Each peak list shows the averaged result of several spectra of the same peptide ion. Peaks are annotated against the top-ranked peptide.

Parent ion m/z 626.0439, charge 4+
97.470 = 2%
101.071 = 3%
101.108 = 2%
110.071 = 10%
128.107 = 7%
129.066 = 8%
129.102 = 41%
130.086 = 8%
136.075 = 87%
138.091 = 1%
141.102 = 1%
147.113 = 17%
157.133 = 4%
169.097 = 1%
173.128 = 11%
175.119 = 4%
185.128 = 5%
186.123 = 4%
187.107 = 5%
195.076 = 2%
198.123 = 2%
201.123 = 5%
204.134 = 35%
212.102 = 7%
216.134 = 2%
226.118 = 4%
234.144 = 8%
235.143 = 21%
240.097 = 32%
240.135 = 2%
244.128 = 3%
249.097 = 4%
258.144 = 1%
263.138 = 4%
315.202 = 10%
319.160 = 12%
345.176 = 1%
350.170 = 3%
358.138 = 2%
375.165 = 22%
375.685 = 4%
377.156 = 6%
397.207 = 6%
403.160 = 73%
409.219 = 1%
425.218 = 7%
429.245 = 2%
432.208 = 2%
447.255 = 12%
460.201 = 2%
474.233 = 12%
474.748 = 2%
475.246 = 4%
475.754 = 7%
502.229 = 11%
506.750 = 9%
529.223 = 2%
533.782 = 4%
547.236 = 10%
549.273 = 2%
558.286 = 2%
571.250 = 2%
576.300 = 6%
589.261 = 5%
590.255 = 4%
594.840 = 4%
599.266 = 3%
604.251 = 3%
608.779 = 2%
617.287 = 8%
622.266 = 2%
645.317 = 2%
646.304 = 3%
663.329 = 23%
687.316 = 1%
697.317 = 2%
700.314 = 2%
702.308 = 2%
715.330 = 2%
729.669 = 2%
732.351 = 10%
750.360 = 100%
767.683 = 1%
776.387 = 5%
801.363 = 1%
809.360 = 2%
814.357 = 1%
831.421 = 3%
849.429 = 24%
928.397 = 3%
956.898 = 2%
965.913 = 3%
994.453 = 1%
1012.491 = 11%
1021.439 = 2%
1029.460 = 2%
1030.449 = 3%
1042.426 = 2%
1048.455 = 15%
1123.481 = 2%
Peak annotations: immonium Y 136.075 | y1-H2O 129.102 | y1 147.113 | a2 173.128 | immonium H 110.071 | y2 234.144 | y1-NH3 130.086 | y3 397.207 | b2 201.123 | y10 2+ 590.255 | y8 928.397 | y5 599.266 | immonium K 101.108 | y18 2+ 1029.460 | N(+0.98)KKG internal 429.245 | y2-H2O 216.134 | y6 700.314 | y17-NH3 2+ 956.898 | y20 3+ 767.683 | y7 814.357 | y21 3+ 801.363 | TN(+0.98)K internal 345.176
Top candidate: VTN(+0.98)KKGNTSLYDHNNNTSDYSK
Confidence: 50%
Runners-up: VTNKKGN(+0.98)TSLYDHNNNTSDYSK (prob. 50%)
Source protein: Protease 7 (ompT, P09169)
Residues: 276-297
Species: Escherichia coli

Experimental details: This one is from Escherichia coli. Fragmentation = HCD.